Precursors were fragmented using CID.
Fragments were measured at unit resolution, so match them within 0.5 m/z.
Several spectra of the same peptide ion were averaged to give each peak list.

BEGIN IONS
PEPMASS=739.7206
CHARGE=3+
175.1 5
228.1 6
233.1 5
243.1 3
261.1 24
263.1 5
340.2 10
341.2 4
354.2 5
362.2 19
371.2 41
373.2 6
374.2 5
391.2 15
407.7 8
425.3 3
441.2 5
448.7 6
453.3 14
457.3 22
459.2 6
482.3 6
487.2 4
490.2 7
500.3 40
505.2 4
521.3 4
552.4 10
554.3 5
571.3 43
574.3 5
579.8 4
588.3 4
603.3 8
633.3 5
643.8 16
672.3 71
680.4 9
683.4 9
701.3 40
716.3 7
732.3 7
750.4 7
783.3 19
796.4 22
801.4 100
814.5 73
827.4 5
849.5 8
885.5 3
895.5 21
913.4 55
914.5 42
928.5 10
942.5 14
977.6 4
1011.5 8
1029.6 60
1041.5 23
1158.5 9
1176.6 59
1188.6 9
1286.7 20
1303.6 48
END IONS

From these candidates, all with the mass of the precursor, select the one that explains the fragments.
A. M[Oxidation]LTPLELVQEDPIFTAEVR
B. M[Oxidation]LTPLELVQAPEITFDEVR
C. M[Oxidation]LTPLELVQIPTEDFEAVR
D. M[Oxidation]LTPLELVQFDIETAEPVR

Choice D (M[Oxidation]LTPLELVQFDIETAEPVR). b and y ions matched in the spectrum: 11 for A, 12 for B, 11 for C and 20 for D.

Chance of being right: 99%
Assignments: y1 (175.1), a2 (233.1), b2-H2O (243.1), b2 (261.1), y3-NH3 (354.2), b3 (362.2), y3 (371.2), b7^2 (407.7), b4-H2O (441.2), b8^2 (457.3), b4 (459.2), y4-H2O (482.3), y4 (500.3), b9^2 (521.3), y5 (571.3), y10-H2O^2 (579.8), y6 (672.3), b6-H2O (683.4), b6 (701.3), y7-H2O (783.3), b7-H2O (796.4), y7 (801.4), b7 (814.5), a8 (885.5), b8-H2O (895.5), b8 (913.4), y8 (914.5), y16^2 (928.5), y9-H2O (1011.5), y9 (1029.6), b9 (1041.5), y10 (1176.6), b10 (1188.6), y11-H2O or b11-NH3 (1286.7), b11 (1303.6)